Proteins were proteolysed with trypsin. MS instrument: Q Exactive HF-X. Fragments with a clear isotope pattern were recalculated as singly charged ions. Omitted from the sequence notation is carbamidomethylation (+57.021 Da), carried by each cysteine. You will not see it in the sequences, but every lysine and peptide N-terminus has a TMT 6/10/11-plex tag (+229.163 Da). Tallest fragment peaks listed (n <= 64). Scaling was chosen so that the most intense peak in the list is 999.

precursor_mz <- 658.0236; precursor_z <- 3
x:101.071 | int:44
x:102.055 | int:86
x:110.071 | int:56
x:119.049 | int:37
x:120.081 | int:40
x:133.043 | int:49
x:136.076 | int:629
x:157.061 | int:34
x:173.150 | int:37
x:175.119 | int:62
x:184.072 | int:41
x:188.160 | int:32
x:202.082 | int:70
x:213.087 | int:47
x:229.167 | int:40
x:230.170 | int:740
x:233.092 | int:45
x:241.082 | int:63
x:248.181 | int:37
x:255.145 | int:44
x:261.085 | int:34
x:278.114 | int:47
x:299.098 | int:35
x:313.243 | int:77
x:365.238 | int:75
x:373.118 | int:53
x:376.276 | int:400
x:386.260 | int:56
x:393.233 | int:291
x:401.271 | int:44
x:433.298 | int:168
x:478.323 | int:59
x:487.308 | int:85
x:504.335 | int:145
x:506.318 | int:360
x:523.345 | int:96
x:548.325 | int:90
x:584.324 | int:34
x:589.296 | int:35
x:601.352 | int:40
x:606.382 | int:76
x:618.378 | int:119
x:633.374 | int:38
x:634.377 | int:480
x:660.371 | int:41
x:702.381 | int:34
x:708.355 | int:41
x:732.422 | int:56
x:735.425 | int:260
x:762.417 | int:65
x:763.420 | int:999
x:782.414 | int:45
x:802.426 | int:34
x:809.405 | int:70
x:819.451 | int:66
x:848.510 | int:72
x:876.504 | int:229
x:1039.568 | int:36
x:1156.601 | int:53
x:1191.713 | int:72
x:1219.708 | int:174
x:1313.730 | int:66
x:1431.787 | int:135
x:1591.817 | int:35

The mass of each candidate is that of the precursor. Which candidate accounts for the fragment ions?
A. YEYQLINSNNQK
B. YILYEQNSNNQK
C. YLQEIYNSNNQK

Option C, YLQEIYNSNNQK. Matched ions (b and y): 7 for A, 8 for B and 11 for C.

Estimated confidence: near certain, 99%
Peak annotations: 101.071 Imm-Q, 102.055 Imm-E, 136.076 Imm-Y, 184.072 internal NS-18, 202.082 internal NS, 230.170 whole tag, 278.114 internal YN, 365.238 a_1, 376.276 y_1, 393.233 b_1, 478.323 a_2, 487.308 y_2-17, 504.335 y_2, 506.318 b_2, 601.352 y_3-17, 606.382 a_3, 618.378 y_3, 634.377 b_3, 732.422 y_4, 735.425 a_4, 763.420 b_4, 802.426 y_5-17, 819.451 y_5, 848.510 a_5, 876.504 b_5, 1039.568 b_6